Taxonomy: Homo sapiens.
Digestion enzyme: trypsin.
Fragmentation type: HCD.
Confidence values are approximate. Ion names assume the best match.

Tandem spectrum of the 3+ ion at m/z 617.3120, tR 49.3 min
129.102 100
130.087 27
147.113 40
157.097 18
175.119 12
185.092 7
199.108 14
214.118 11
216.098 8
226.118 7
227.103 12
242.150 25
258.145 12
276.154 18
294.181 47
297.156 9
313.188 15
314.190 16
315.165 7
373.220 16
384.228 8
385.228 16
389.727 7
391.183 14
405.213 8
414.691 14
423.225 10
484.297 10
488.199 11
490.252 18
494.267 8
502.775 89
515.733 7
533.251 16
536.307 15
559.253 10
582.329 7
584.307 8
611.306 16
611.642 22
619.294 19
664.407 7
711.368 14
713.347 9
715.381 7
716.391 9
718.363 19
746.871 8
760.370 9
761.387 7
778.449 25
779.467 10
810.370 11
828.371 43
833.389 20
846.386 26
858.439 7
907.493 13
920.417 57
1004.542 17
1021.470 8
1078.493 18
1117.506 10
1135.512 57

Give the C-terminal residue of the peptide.
The residue is lysine (K).

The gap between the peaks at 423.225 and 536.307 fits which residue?
Observed 113.082, residue mass 113.084, matched to leucine or isoleucine (L/I).

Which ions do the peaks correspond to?
mz,ion
147.113,y1 +K
294.181,y2 +F
423.225,y3 +E
536.307,y4 +I
664.407,y5 +K
778.449,y6 +N
389.727,y6++
907.493,y7 +E
1004.542,y8 +P
502.775,y8++
846.386,b7
129.102,y1-H2O
130.087,y1-NH3
405.213,y3-H2O
494.267,y8-NH3++
584.307,b5-H2O
713.347,b6-H2O
828.371,b7-H2O
414.691,b7-H2O++
611.306,precursor-H2O+++
611.642,precursor-NH3+++
488.199,int. KDED
582.329,int. PENKI
711.368,int. PENKIE

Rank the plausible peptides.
{"ETKKDEDPENKIEFK": "99%"}

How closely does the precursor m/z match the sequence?
The expected m/z is 617.3108, making the error +2.0 ppm.